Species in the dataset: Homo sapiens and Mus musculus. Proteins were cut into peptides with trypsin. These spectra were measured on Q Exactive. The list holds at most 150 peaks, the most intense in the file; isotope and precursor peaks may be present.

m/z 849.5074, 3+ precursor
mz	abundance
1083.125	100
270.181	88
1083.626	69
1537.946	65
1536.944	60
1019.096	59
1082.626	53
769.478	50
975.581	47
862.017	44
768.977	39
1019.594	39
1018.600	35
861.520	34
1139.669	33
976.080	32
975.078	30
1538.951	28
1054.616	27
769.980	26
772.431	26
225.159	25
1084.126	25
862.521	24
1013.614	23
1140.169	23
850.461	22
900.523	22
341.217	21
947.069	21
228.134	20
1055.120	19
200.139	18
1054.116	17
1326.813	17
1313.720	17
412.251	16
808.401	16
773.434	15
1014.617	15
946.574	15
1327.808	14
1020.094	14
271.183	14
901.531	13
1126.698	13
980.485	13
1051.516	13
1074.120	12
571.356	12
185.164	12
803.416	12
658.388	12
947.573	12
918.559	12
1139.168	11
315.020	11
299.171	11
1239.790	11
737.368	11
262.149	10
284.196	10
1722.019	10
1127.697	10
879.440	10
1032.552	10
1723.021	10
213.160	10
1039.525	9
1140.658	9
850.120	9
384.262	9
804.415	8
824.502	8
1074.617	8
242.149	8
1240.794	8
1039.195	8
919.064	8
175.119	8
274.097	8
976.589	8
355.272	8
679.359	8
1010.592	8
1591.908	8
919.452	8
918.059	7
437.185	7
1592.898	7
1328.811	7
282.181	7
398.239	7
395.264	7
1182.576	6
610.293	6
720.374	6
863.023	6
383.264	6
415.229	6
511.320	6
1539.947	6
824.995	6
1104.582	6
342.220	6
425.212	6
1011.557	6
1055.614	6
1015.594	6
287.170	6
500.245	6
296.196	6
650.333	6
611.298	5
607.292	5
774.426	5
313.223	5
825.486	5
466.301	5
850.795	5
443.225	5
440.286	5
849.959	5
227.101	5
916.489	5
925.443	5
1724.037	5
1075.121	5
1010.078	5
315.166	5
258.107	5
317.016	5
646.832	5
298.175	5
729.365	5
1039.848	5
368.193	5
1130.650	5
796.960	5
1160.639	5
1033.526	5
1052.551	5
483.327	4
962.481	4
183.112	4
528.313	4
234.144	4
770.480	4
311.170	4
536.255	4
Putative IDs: {"VAVLGASGGIGQPLSLLLKNSPLVSR": "99%"}
Chemical formula: C114H200N32O33
Mass error: +1.9 ppm
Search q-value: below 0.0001
Precursor neutral mass: 2545.500 Da
Interpreted peaks: 175.119 y1; 262.149 y2; 571.356 y5; 658.388 y6; 772.431 y7; 900.523 y8; 1013.614 y9; 1126.698 y10; 1239.790 y11; 1326.813 y12; 1536.944 y14; 768.977 y14²⁺; 1722.019 y16; 861.520 y16²⁺; 918.059 y17²⁺; 946.574 y18²⁺; 975.078 y19²⁺; 1018.600 y20²⁺; 1054.116 y21²⁺; 1082.626 y22²⁺; 1139.168 y23²⁺; 270.181 b3; 383.264 b4; 440.286 b5; 511.320 b6; 825.486 b10; 824.502 y15-NH3²⁺; 1010.078 y20-NH3²⁺; 1074.120 y22-NH3²⁺; 1130.650 y23-NH3²⁺; 355.272 a4; 483.327 a6; 228.134 int(GGI); 242.149 int(LGA); 284.196 int(AVL); 298.175 int(PLS); 299.171 int(IGQ); 315.166 int(SGGI); 341.217 int(AVLG); 271.183 b3 iso1; 342.220 int(AVLG) iso1; 769.478 y14²⁺ iso1; 769.980 y14²⁺ iso2; 770.480 y14²⁺ iso3; 773.434 y7 iso1; 862.017 y16²⁺ iso1; 862.521 y16²⁺ iso2; 863.023 y16²⁺ iso3; 901.531 y8 iso1; 918.559 y17²⁺ iso1; 919.064 y17²⁺ iso2; 947.069 y18²⁺ iso1; 947.573 y18²⁺ iso2; 975.581 y19²⁺ iso1; 976.080 y19²⁺ iso2; 976.589 y19²⁺ iso3; 1014.617 y9 iso1; 1019.096 y20²⁺ iso1; 1019.594 y20²⁺ iso2; 1020.094 y20²⁺ iso3; 1054.616 y21²⁺ iso1; 1055.120 y21²⁺ iso2; 1055.614 y21²⁺ iso3; 1074.617 y22-NH3²⁺ iso1; 1075.121 y22-NH3²⁺ iso2; 1083.125 y22²⁺ iso1; 1083.626 y22²⁺ iso2; 1084.126 y22²⁺ iso3; 1127.697 y10 iso1; 1240.794 y11 iso1; 1327.808 y12 iso1; 1328.811 y12 iso2; 1537.946 y14 iso1; 1538.951 y14 iso2; 1539.947 y14 iso3; 1723.021 y16 iso1; 1724.037 y16 iso2